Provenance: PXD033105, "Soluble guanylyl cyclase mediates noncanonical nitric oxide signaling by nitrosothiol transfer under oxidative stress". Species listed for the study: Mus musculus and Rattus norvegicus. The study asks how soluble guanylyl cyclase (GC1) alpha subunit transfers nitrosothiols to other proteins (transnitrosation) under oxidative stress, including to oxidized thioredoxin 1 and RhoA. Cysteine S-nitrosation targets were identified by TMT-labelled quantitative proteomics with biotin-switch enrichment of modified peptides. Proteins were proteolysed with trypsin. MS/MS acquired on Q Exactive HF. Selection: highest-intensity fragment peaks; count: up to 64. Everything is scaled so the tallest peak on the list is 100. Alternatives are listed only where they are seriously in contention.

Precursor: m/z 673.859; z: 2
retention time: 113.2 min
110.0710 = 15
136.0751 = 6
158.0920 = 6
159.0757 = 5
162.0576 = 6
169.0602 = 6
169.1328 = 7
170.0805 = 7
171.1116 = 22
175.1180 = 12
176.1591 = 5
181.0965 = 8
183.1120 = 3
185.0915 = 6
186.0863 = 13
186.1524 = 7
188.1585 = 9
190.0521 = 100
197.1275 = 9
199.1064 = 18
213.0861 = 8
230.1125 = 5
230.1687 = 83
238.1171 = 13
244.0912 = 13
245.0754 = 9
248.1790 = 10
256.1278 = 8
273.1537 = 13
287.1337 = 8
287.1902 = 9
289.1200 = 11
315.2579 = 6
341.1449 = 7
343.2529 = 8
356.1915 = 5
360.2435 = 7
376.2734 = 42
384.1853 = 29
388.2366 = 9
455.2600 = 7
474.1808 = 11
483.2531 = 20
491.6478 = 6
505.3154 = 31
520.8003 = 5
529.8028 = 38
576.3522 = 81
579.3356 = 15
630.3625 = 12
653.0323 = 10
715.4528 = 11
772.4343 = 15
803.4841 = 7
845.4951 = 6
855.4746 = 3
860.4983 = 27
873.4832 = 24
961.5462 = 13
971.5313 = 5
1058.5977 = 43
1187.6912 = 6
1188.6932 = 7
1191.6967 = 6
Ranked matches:
* (ac)-M(ox)VPTGQVAEK(tmt) (confidence 99%)
Molecular formula: C55[13C]4H100N13[15N]O19S; Calculated mass: 1345.7114 Da; Bond coverage: 8 of 9; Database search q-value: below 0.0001; Observed mass: 1345.703 Da
Explained peaks:
158.09 → internal GQ-CO
159.08 → internal TG
162.06 → a1
169.13 → internal VP-CO
171.11 → internal VA
181.10 → internal PT-H2O
186.09 → internal GQ
190.05 → b1
197.13 → internal VP
199.11 → internal PT
230.17 → intact tag
238.12 → internal PTG-H2O
256.13 → internal PTG
287.13 → internal TGQ
289.12 → b2
356.19 → internal GQVA
376.27 → y1
384.19 → internal PTGQ
483.25 → internal PTGQV
505.32 → y2
520.80 → y8-H2O(2+)
529.80 → y8(2+)
576.35 → y3
579.34 → y9(2+)
803.48 → y5
860.50 → y6
961.55 → y7
1058.60 → y8